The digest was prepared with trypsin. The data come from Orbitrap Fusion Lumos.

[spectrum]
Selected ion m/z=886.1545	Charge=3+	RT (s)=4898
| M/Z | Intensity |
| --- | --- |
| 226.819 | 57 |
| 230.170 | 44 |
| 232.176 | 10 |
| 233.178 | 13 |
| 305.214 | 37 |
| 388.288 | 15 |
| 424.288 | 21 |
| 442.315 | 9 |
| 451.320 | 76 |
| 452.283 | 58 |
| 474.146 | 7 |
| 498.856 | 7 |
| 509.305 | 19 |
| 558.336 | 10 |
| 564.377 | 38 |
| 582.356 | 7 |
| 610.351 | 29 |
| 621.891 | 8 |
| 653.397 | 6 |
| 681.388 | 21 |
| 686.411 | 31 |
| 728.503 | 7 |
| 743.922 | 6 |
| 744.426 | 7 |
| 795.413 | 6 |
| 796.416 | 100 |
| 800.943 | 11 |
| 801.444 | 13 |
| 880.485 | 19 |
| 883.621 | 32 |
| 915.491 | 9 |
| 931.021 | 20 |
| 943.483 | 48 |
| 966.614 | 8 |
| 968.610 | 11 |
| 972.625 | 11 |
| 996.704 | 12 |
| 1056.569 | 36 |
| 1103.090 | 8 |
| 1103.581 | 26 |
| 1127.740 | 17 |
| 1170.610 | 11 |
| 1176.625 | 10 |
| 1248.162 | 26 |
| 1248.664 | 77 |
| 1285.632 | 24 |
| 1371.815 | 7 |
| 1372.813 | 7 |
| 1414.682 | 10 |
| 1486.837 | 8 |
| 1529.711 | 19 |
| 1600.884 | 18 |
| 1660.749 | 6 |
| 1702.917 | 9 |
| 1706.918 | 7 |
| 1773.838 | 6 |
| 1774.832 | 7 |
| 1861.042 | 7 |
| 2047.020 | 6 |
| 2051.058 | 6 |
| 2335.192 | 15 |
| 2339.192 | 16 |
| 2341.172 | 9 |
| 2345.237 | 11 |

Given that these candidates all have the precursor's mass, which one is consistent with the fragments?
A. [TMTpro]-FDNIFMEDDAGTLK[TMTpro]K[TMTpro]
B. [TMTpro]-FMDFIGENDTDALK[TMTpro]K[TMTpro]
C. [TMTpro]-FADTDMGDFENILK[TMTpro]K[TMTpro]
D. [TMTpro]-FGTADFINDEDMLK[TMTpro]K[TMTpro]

D.

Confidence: 0.99
Assigned peaks: 305.214 = whole tag | 424.288 = a1+ | 442.315 = y2++ | 451.320 = y1+ | 452.283 = b1+ | 474.146 = internal NDED | 498.856 = y3++ | 509.305 = b2+ | 564.377 = y4++ | 582.356 = a3+ | 610.351 = b3+ | 621.891 = y5++ | 653.397 = a4+ | 681.388 = b4+ | 686.411 = y6++ | 743.922 = y7++ | 744.426 = y7++ 13C | 796.416 = b5+ | 800.943 = y8++ | 801.444 = y8++ 13C | 880.485 = precursor-NH3+++ | 883.621 = y2+ | 915.491 = a6+ | 931.021 = y10++ | 943.483 = b6+ | 996.704 = y3+ | 1056.569 = b7+ | 1103.090 = y14++ | 1127.740 = y4+ | 1170.610 = b8+ | 1285.632 = b9+ | 1371.815 = y6+ | 1372.813 = y6+ 13C | 1414.682 = b10+ | 1486.837 = y7+ | 1529.711 = b11+ | 1600.884 = y8+ | 1660.749 = b12+ | 1773.838 = b13+ | 1774.832 = b13+ 13C | 1861.042 = y10+